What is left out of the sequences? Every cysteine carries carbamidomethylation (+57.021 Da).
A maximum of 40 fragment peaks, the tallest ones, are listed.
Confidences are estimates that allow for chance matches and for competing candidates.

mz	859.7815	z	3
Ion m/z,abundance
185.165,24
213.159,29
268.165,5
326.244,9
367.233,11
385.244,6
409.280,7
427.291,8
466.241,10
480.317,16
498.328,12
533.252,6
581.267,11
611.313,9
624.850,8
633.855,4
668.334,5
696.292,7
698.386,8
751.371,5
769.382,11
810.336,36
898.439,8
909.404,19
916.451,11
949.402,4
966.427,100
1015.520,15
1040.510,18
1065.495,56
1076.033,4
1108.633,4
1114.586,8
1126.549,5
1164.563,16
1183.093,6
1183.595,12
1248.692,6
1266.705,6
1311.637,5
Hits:
1. VILTAPGKGDGVGTFVVGVNDDQYR, probability 0.99
Theoretical neutral mass: 2576.3235 Da
Precursor mass error: -0.3 ppm
Explained intensity: 84%
Backbone bonds with an ion: 14 of 24
Residues the ladder does not order: V1-I2, P6-V12, G13-T14, Q23-R25
Assignments: 966.43 = y8 | 1065.50 = y9 | 810.34 = y6 | 213.16 = b2 | 185.17 = a2 | 909.40 = y7 | 1040.51 = y20^2+ | 480.32 = b5-H2O | 1164.56 = y10 | 498.33 = b5 | 1183.60 = y23^2+ 13C | 581.27 = y4 | 466.24 = y3 | 326.24 = b3 | 698.39 = b15-H2O^2+ | 427.29 = b4 | 624.85 = b14-H2O^2+ | 696.29 = y5 | 409.28 = b4-H2O | 1183.09 = y23^2+ | 1266.71 = b14 | 1248.69 = b14-H2O | 533.25 = y9^2+ | 1126.55 = y22^2+ | 1311.64 = y11 | 751.37 = y22^3+ | 633.86 = b14^2+ | 949.40 = y8-NH3 | 1076.03 = y21^2+ | 1108.63 = b12

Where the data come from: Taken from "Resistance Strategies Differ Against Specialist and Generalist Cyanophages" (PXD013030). Sample conditions: organism: Synechococcus; treatment: cyanophage infection. Proteins were digested with trypsin. Acquired on Q Exactive with HCD.